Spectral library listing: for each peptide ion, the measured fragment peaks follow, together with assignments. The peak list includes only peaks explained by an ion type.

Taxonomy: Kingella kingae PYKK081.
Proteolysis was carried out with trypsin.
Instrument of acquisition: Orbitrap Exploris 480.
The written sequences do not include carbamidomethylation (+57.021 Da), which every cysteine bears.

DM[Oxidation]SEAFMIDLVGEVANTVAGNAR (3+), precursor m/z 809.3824
201.12	215	internal-TV
216.10	240	internal-NT
229.12	258	internal-ID
263.07	425	b2
286.14	171	internal-VGE
417.22	319	y4
488.26	415	y5
550.19	180	b5
587.32	418	y6
688.37	227	y7
697.25	363	b6
802.42	861	y8
828.30	214	b7
856.44	215	y9-NH3
873.46	977	y9
972.52	271	y10
1056.41	293	b9
1158.58	999	y12
1257.64	246	y13
Conf.: 99%